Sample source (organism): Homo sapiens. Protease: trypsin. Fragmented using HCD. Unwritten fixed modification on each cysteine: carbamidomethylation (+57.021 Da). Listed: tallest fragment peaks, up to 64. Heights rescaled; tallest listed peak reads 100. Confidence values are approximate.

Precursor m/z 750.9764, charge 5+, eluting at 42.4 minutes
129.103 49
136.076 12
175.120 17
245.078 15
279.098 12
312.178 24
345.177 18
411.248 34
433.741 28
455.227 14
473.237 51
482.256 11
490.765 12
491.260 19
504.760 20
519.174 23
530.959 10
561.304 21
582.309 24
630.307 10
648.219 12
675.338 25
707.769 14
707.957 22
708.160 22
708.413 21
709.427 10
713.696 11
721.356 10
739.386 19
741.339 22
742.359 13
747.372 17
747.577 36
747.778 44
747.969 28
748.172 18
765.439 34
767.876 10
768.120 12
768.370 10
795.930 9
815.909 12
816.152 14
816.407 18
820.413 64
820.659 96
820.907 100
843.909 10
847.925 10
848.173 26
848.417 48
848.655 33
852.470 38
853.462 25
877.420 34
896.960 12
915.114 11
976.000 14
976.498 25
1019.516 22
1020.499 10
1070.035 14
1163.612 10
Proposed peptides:
#1 TDKQPITSHLSSDTTTSGTSDLKGEPAETRVESFK: almost certain, 99%
Modifications: none | Formula: C157H256N44O62 | Theoretical neutral mass: 3749.8232 Da | Mass error: +6.0 ppm | Explained intensity: 46% | Cleavages seen: 17 of 34 | Species: Homo sapiens
Identified fragments:
129.103 49 y1-H2O
136.076 12 ?
175.120 17 ?
245.078 15 ?
279.098 12 ?
312.178 24 ?
345.177 18 b3
411.248 34 ?
433.741 28 y7++
455.227 14 b4-H2O
473.237 51 b4
482.256 11 ?
490.765 12 ?
491.260 19 ?
504.760 20 b9++
519.174 23 ?
530.959 10 y14+++
561.304 21 b10++
582.309 24 y10++
630.307 10 ?
648.219 12 ?
675.338 25 y12++
707.769 14 ?
707.957 22 ?
708.160 22 ?
708.413 21 ?
709.427 10 ?
713.696 11 y20+++
721.356 10 ?
739.386 19 y13++
741.339 22 ?
742.359 13 ?
747.372 17 y21+++
747.577 36 parent-NH3^5
747.778 44 parent-NH3^5 isotope
747.969 28 ?
748.172 18 ?
765.439 34 y6
767.876 10 ?
768.120 12 ?
768.370 10 ?
795.930 9 y14++
815.909 12 ?
816.152 14 ?
816.407 18 ?
820.413 64 b24+++
820.659 96 ?
820.907 100 ?
843.909 10 ?
847.925 10 ?
848.173 26 ?
848.417 48 y24+++
848.655 33 ?
852.470 38 ?
853.462 25 ?
877.420 34 y25+++
896.960 12 y16++
915.114 11 y26+++
976.000 14 y18++
976.498 25 y18++ isotope
1019.516 22 y19++
1020.499 10 ?
1070.035 14 y20++
1163.612 10 y10